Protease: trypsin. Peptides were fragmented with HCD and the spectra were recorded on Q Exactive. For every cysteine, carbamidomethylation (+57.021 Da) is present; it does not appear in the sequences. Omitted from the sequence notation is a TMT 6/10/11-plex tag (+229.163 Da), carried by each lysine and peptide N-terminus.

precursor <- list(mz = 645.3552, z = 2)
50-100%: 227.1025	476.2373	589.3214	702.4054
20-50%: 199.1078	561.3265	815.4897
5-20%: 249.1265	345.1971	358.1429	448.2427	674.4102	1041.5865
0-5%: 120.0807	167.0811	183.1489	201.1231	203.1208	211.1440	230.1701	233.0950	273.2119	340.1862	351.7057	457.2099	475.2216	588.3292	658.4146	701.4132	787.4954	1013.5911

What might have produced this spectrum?
1. DMIILPEMV, 99%

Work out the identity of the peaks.
mz,ion
183.1489,internal-LP-CO
199.1078,internal-PE-CO
211.1440,internal-LP
227.1025,internal-PE
230.1701,tag ion
249.1265,y2
340.1862,internal-LPE
345.1971,b1
358.1429,internal-PEM
448.2427,a2
457.2099,y4-H2O
475.2216,y4
476.2373,b2
561.3265,a3
589.3214,b3
674.4102,a4
702.4054,b4
787.4954,a5
815.4897,b5
1013.5911,a7
1041.5865,b7

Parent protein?
Small ribosomal subunit protein uS19 (RPS15, P62841), residues 82 to 90.

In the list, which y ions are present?
y2 and y4.

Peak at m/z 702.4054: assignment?
m/z 702.4054 is assigned as b4, that is, the first 4 residues (DMII), charge 1+.

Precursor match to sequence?
The error is -1.2 ppm relative to the theoretical m/z of 645.3560.